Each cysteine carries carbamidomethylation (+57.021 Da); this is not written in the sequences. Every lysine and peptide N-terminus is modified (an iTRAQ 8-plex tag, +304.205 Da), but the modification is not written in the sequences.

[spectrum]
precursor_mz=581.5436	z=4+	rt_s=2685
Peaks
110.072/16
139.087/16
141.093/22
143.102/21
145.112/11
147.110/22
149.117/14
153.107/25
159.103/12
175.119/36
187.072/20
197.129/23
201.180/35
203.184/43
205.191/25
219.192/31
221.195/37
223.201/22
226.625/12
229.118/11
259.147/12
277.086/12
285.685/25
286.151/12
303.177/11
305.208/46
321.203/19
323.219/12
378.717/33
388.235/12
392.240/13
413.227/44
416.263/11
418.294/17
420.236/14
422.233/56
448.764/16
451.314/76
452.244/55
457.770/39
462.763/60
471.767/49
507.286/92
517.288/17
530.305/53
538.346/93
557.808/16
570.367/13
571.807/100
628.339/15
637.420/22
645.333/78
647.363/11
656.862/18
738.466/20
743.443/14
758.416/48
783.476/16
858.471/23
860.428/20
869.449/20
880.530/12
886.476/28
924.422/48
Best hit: M(ox)EIDDLASNM(ox)ETVSK
ID confidence: 90%
PTMs: oxidation on M1 and oxidation on M10 | Chemical formula: C82[13C]14H163N23[15N]2O36S2 | Calculated monoisotopic mass: 2322.1544 Da | Bond coverage: 6 of 14 | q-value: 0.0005
Interpreted peaks:
538.35 → y2
451.31 → y1
452.24 → b1
924.42 → b5
637.42 → y3
738.47 → y4
860.43 → b5-CH4SO
517.29 → b2-CH4SO

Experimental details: The sample was sourced from Sus scrofa domesticus. The sample: run type: fraction series; strain: Duroc x Landrace x Large White crossbred; material: longissimus dorsi skeletal muscle; multiplexed diets: control (1.31% lysine), lysine deficiency (0.83% lysine), lysine rescue, pooled reference; fraction: 10. The digestion used trypsin. MS/MS on Orbitrap Fusion, fragmentation by HCD.